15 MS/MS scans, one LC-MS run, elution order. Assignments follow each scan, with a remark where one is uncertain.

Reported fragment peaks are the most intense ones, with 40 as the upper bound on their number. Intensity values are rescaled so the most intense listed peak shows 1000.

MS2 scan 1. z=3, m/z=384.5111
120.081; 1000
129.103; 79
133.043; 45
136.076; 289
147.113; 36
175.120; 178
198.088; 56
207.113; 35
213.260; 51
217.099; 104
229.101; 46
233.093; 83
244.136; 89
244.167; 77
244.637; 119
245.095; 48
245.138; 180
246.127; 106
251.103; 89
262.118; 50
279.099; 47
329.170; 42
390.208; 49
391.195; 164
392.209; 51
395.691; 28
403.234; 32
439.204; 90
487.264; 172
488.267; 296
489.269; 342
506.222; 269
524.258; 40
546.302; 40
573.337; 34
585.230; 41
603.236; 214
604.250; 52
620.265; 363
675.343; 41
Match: C[+57.0215]LSDEENKR at M+1
Probability: 90%
Alternatives: none
Intensity explained: 11%
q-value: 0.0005
Protein's organism: Danio rerio
Marked peaks:
y1: 175.120
y4: 546.302
y5: 675.343
y6²⁺: 395.691
y7²⁺: 439.204
y5-H2O²⁺: 329.170
a1: 133.043
a2: 246.127

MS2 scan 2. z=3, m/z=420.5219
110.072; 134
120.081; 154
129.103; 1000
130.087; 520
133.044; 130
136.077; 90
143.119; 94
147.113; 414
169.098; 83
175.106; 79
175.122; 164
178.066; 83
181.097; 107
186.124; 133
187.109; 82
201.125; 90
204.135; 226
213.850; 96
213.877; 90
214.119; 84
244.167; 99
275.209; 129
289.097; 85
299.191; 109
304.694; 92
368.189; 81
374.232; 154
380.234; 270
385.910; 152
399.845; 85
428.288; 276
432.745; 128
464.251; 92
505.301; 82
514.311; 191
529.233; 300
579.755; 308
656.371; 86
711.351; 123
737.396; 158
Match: TTC[+57.0215]C[+57.0215]RTP[+15.9949]YGK
Probability: 40%
Alternatives: none
Marked peaks:
y1: 147.113
y2: 204.135
y6: 737.396
y8²⁺: 529.233
y9²⁺: 579.755
y1-H2O: 129.103
y1-NH3: 130.087
y2-H2O: 186.124
y2-NH3: 187.109
a2: 175.106
imm. C(cam): 133.044
imm. Y: 136.077

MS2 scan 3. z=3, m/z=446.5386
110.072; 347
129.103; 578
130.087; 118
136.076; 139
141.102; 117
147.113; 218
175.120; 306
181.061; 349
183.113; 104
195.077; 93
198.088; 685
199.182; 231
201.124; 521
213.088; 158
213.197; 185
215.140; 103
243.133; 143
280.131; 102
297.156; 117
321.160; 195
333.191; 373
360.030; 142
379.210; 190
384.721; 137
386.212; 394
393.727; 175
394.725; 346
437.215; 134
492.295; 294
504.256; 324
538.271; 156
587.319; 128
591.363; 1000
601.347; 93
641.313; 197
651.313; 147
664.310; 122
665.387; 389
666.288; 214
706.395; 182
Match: M[+15.9949]NSYAIHGSGAGR at M+1
Probability: 20%
Alternatives: M[+15.9949]N[+0.9840]SYAIHGSGAGR, probability 10%
Marked peaks (best match):
y1: 175.120
y6: 504.256
y7: 641.313
y7²⁺: 321.160
y11²⁺: 538.271
b2-CH4SO: 198.088
imm. H: 110.072
imm. Y: 136.076

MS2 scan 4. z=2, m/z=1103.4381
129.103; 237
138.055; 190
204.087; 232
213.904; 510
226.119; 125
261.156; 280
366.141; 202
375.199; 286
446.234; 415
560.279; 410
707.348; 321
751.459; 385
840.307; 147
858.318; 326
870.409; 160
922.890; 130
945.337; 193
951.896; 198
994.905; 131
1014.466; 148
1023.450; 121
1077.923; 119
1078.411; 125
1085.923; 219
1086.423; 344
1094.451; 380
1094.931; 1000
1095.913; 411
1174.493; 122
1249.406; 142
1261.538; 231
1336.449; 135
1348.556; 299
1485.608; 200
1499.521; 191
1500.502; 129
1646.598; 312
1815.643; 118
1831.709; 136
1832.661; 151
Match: C[+57.0215]GSGGGSGTHSSC[+57.0215]GSYFNANNK
Probability: 99%
Alternatives: none
Intensity explained: 61%
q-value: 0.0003
Protein's organism: Danio rerio
Marked peaks:
y2: 261.156
y3: 375.199
y4: 446.234
y5: 560.279
y6: 707.348
y7: 870.409
y9: 1014.466
y10: 1174.493
y11: 1261.538
y12: 1348.556
y13: 1485.608
y18²⁺: 922.890
y20²⁺: 994.905
b10: 858.318
b11: 945.337
b15: 1336.449
b16: 1499.521
b17: 1646.598
y1-H2O: 129.103
b10-H2O: 840.307
parent-H2O²⁺: 1094.451
parent-NH3²⁺: 1094.931

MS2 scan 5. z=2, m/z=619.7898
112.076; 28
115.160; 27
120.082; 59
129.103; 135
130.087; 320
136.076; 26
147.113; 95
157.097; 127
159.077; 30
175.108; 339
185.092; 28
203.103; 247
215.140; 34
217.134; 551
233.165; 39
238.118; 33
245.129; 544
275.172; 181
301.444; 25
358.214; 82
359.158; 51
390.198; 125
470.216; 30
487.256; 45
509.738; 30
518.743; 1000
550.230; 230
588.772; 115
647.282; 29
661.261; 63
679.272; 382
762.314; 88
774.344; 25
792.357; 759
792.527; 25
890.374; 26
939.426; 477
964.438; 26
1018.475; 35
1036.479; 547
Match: TTPFIEC[+57.0215]N[+0.9840]GAK
Probability: 99%
Alternatives: none
Intensity explained: 91%
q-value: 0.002
Protein's organism: Danio rerio
Marked peaks:
y1: 147.113
y3: 275.172
y4: 390.198
y5: 550.230
y6: 679.272
y7: 792.357
y8: 939.426
y8²⁺: 470.216
y9: 1036.479
y9²⁺: 518.743
b2: 203.103
y1-H2O: 129.103
y1-NH3: 130.087
y6-H2O: 661.261
y7-H2O: 774.344
y9-H2O: 1018.475
y9-H2O²⁺: 509.738
b2-H2O: 185.092
a2: 175.108
int. PF-CO: 217.134
int. PF: 245.129
int. PFI: 358.214
int. PFIE: 487.256
int. PFIEC[+57.0215]: 647.282
int. PFIEC[+57.0215]N[+0.9840]: 762.314
imm. F: 120.082

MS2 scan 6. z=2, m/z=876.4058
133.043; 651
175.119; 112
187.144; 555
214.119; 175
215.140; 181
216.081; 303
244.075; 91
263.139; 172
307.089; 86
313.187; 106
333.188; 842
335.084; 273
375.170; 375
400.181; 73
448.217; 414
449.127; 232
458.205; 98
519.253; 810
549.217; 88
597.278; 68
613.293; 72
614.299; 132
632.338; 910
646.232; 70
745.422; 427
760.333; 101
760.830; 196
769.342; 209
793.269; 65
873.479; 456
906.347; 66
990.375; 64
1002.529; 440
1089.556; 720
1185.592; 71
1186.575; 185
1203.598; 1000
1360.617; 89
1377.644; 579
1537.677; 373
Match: unknown

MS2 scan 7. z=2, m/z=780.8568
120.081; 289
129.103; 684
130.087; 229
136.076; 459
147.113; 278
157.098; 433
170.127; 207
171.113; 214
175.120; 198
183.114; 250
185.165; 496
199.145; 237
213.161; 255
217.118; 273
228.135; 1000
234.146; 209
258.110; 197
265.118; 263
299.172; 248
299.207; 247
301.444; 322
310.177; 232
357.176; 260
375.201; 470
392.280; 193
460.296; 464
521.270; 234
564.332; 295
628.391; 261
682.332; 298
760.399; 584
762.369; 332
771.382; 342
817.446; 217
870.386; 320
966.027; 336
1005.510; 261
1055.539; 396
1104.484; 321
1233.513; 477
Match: VGAVESM[+15.9949]AYDWTSK at M+1
Probability: 99%
Alternatives: none
Intensity explained: 37%
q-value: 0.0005
Protein's organism: Danio rerio
Marked peaks:
y1: 147.113
y2: 234.146
y4: 521.270
y9: 1104.484
y10: 1233.513
b2: 157.098
b3: 228.135
y1-NH3: 130.087
y2-NH3: 217.118
a2: 129.103
int. GAVE: 357.176
imm. Y: 136.076

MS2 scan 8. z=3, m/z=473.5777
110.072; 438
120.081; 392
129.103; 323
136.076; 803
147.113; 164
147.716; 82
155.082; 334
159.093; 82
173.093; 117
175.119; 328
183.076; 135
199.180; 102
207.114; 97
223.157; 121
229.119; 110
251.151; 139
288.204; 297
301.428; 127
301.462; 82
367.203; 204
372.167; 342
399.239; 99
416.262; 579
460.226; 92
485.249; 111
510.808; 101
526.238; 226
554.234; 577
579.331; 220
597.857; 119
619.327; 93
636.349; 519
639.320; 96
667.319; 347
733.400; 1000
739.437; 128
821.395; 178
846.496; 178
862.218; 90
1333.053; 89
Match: EASFHLPGYQIR at M+1
Probability: 90%
Alternatives: none
Intensity explained: 78%
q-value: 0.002
Protein's organism: Danio rerio
Marked peaks:
y1: 175.119
y2: 288.204
y3: 416.262
y4: 579.331
y5: 636.349
y6: 733.400
y6²⁺: 367.203
y7: 846.496
y3-NH3: 399.239
y5-NH3: 619.327
b2-H2O: 183.076
b5-H2O: 554.234
b6-H2O: 667.319
b8-H2O: 821.395
a2: 173.093
int. PG: 155.082
int. HL-CO: 223.157
int. HL: 251.151
int. SFH: 372.167
int. SFHL: 485.249
imm. H: 110.072
imm. F: 120.081
imm. Y: 136.076

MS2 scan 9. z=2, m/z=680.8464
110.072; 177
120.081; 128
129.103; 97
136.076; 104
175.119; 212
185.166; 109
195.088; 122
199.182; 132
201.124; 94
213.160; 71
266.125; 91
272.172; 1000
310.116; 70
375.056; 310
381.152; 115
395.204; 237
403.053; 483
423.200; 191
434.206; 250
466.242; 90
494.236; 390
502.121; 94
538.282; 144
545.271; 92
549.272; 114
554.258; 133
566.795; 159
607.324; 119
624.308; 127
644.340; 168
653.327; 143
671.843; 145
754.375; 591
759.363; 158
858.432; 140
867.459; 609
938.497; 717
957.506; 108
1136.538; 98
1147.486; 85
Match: IDGHAITVYSER
Probability: 99%
Alternatives: none
Intensity explained: 57%
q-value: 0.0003
Protein's organism: Danio rerio
Marked peaks:
y1: 175.119
y4: 554.258
y5: 653.327
y6: 754.375
y7: 867.459
y8: 938.497
y9²⁺: 538.282
y10²⁺: 566.795
y11²⁺: 624.308
b4: 423.200
b5: 494.236
b6: 607.324
a2: 201.124
a4: 395.204
a5: 466.242
parent-H2O²⁺: 671.843
int. GH: 195.088
int. GHA: 266.125
int. DGH: 310.116
int. DGHA: 381.152
imm. H: 110.072
imm. Y: 136.076

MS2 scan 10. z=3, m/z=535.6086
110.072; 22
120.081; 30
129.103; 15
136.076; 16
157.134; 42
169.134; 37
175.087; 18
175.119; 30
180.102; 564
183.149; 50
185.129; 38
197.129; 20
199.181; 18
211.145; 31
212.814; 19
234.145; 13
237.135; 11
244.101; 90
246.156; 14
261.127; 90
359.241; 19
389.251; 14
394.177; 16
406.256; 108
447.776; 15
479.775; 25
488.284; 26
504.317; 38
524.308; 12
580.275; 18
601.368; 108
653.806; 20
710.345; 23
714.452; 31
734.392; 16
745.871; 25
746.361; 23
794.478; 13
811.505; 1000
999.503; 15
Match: IALFC[+57.0215]HQLNIC[+57.0215]SK at M+1
Probability: 90%
Alternatives: none
Intensity explained: 11%
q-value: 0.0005
Protein's organism: Danio rerio
Marked peaks:
y2: 234.145
y3: 394.177
y6: 734.392
y8: 999.503
y9²⁺: 580.275
y10²⁺: 653.806
y11²⁺: 710.345
y12²⁺: 745.871
b2: 185.129
y1-H2O: 129.103
a2: 157.134
imm. H: 110.072
imm. F: 120.081

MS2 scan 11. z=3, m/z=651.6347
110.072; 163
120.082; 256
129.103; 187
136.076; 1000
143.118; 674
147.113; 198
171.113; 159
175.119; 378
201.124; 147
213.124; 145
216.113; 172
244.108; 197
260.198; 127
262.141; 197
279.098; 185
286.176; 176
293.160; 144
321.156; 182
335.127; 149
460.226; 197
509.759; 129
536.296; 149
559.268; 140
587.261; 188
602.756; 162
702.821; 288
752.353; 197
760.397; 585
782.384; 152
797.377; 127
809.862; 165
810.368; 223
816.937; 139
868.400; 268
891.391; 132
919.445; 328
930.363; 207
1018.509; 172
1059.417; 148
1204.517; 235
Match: GLYDVTVGC[+57.0215]HLSC[+57.0215]LDDK at M+1
Probability: 90%
Alternatives: none
Intensity explained: 43%
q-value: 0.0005
Protein's organism: Danio rerio
Marked peaks:
y1: 147.113
y2: 262.141
y10: 1204.517
y10²⁺: 602.756
y12²⁺: 702.821
y13²⁺: 752.353
y14²⁺: 809.862
y15²⁺: 891.391
b2: 171.113
y1-H2O: 129.103
a2: 143.118
imm. H: 110.072
imm. Y: 136.076
y14²⁺ M+1: 810.368

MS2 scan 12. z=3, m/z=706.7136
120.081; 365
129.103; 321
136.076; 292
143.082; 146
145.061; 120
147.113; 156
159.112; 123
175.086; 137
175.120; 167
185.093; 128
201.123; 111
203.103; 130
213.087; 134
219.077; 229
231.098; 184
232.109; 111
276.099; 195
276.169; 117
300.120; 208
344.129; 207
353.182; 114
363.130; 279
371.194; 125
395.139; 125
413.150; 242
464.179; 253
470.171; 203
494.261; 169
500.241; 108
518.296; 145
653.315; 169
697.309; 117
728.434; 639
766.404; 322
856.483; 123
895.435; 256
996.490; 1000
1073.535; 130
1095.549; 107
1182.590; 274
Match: TKPTVIYLEGC[+57.0215]QPILETR
Probability: 90%
Alternatives: none
Intensity explained: 19%
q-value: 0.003
Protein's organism: Danio rerio
Marked peaks:
y1: 175.120
y2: 276.169
y4: 518.296
y6: 728.434
y7: 856.483
y9: 1073.535
imm. Y: 136.076

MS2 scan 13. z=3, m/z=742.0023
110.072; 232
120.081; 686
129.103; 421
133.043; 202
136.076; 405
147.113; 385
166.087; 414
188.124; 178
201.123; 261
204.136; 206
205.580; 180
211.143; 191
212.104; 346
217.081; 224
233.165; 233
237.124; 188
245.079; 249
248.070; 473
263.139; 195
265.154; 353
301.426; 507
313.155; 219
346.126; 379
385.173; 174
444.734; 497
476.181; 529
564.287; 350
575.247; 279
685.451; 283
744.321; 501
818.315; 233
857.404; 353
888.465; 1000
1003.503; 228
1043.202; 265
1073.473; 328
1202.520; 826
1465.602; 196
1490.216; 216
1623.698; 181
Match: SC[+57.0215]LDVNEC[+57.0215]ELNPNIC[+57.0215]LSGK at M+2
Probability: 80%
Alternatives: SC[+57.0215]LDVNEC[+57.0215]ELN[+0.9840]PNIC[+57.0215]LSGK at M+1, probability 10%
Protein's organism: Danio rerio
Marked peaks (best match):
y1: 147.113
y2: 204.136
y5: 564.287
y8: 888.465
y8²⁺: 444.734
b2: 248.070
b4: 476.181
b5: 575.247
y1-H2O: 129.103
imm. C(cam): 133.043

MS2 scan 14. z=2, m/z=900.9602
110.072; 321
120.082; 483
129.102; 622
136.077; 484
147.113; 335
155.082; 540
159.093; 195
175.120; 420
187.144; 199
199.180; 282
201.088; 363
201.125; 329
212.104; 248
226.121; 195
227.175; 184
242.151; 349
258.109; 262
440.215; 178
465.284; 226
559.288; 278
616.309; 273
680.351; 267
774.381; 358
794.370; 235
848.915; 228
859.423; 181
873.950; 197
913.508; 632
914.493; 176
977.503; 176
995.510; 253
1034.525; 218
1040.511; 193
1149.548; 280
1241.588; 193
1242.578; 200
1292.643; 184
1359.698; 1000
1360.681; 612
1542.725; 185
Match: AELQPLDFISQPEASR
Probability: 90%
Alternatives: none
Intensity explained: 29%
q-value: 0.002
Protein's organism: Danio rerio
Marked peaks:
y1: 175.120
y5: 559.288
y7: 774.381
y9: 1034.525
y10: 1149.548
y12: 1359.698
y12²⁺: 680.351
b2: 201.088
imm. F: 120.082

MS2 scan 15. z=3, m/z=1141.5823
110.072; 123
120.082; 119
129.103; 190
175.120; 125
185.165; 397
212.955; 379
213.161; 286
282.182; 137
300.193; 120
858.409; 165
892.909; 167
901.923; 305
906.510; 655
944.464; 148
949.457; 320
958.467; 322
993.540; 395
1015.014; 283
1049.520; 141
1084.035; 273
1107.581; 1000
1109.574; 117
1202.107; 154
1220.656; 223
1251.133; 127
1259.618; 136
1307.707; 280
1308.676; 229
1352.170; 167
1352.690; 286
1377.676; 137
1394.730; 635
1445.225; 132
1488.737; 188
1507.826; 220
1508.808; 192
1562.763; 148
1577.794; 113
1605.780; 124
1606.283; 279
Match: VLSFSSVSDVH[+57.0215]SHFESLISSINSPSASYILR
Probability: 30%
Alternatives: VLSFSSVSDVHSH[+57.0215]FESLISSINSPSASYILR, probability 30%; VLSFSSVSDVHSHFE[+57.0215]SLISSINSPSASYILR, probability 10%
Marked peaks (best match):
y1: 175.120
y8: 906.510
y9: 993.540
y10: 1107.581
y11: 1220.656
y12: 1307.707
y13: 1394.730
y14: 1507.826
y22²⁺: 1251.133
y23²⁺: 1308.676
y24²⁺: 1352.170
y26²⁺: 1445.225
y27²⁺: 1488.737
y29²⁺: 1605.780
b2: 213.161
b3: 300.193
b15²⁺: 858.409
b16²⁺: 901.923
b17²⁺: 958.467
b18²⁺: 1015.014
b3-H2O: 282.182
b16-H2O²⁺: 892.909
b17-H2O²⁺: 949.457
b19-H2O²⁺: 1049.520
a2: 185.165
imm. H: 110.072
imm. F: 120.082
y29²⁺ M+1: 1606.283

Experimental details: Organism: Danio rerio. Recorded for this sample: material: gastrointestinal tract. Proteolysis: trypsin. Acquisition details: instrument Q Exactive HF, fragmentation HCD.